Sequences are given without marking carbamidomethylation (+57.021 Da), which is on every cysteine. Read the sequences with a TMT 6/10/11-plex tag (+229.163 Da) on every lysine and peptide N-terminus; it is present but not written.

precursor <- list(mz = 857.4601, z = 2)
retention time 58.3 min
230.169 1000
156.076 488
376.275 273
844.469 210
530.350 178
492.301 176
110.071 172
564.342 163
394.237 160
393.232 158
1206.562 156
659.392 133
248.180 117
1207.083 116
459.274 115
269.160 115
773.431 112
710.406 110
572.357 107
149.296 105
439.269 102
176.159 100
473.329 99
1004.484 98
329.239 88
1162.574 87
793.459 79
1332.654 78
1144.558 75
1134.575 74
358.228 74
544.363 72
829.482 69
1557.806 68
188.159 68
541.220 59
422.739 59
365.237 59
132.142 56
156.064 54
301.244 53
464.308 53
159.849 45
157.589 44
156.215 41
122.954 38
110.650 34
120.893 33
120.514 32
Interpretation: QTISNACGTIGLIH (confidence 99%)
Molecular formula: C70[13C]4H125N20[15N]O23S
Monoisotopic mass: 1712.9082 Da
Precursor mass error: -1.5 ppm
Share of listed intensity explained: 50%
Bonds covered: 11 of 13
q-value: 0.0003
Stretches of unproven order: C7-T9
Peak identities:
- 156.076: y1
- 269.160: y2
- 439.269: y4
- 358.228: b1
- 459.274: b2
- 572.357: b3
- 659.392: b4
- 773.431: b5
- 844.469: b6
- 1162.574: b9
- 1332.654: b11
- 1144.558: b9-18
- 544.363: a3
- 1134.575: a9
- 110.071: imm. H
- 230.169: intact tag

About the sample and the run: Species listed for the study: Homo sapiens and Mus musculus. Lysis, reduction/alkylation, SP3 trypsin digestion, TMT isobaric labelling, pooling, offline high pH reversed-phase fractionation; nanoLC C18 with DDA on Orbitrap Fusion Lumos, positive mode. Conditions of this sample: method: TMT isobaric labelling, high pH reversed-phase fractionation, nanoLC-MS/MS DDA; fraction: fraction 11. The proteins underwent trypsin digestion. The data were collected using HCD fragmentation.